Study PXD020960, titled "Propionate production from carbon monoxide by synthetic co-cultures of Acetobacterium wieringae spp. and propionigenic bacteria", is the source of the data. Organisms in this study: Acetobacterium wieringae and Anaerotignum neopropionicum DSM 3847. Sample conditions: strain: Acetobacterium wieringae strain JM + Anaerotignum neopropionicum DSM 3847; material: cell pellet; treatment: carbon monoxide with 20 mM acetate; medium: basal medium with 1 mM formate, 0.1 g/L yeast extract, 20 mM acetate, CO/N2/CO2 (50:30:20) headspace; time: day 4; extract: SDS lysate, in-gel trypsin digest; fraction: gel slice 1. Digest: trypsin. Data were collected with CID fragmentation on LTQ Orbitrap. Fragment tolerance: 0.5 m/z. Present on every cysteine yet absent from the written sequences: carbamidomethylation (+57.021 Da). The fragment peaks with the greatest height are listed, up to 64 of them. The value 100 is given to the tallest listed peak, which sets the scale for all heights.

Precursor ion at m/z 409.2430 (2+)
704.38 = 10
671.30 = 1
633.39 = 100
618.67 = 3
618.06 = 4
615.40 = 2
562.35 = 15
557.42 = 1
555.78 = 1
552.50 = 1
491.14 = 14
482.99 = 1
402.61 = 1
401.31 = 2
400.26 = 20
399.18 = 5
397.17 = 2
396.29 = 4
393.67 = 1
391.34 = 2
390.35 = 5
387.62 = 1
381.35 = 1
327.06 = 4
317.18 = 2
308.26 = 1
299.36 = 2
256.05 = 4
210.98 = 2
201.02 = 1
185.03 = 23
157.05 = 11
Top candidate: LAAATAATK
Posterior probability: 99%
Modified residues: none
Elemental formula: C35H64N10O12
Bonds covered: 5 of 8
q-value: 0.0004
Source protein: Aldehyde-alcohol dehydrogenase (adhE, A0A136WFY6)
Measured neutral mass: 816.471 Da
Cleavage: one end was not made by the enzyme
Identified fragments: y4 = 390.35, y5 = 491.14, y6 = 562.35, y7 = 633.39, y8 = 704.38, b2 = 185.03, b3 = 256.05, b4 = 327.06, y7-18 = 615.40, a2 = 157.05, precursor-18^2 = 400.26